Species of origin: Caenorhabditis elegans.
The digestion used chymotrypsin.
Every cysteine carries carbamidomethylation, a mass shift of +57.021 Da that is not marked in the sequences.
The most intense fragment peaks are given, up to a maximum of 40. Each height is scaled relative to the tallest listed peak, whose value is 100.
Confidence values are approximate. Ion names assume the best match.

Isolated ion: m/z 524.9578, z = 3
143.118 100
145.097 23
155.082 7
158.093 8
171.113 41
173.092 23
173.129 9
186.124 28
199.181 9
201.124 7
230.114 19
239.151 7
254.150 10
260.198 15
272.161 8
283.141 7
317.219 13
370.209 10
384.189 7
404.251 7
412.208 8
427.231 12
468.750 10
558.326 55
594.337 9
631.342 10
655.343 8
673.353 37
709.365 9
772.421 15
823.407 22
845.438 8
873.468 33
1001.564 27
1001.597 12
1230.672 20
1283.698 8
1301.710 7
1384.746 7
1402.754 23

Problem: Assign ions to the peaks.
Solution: 260.198 y2 | 317.219 y3 | 404.251 y4 | 558.326 y6 | 673.353 y7 | 772.421 y8 | 873.468 y9 | 1001.564 y10 | 1230.672 y12 | 1301.710 y13 | 1402.754 y14 | 171.113 b2 | 272.161 b3 | 655.343 y7-18 | 1283.698 y13-18 | 1384.746 y14-18 | 254.150 b3-18 | 143.118 a2 | 145.097 int(TA-28) | 155.082 int(GP) | 173.092 int(TA) | 173.129 int(VT-28) | 186.124 int(GK) | 201.124 int(VT) | 230.114 int(TQ) | 370.209 int(PSGK)

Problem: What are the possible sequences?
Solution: AVTATQKTVDGPSGKL, 0.99

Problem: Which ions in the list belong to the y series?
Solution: y2, y3, y4, y6, y7, y8, y9, y10, y12, y13 and y14.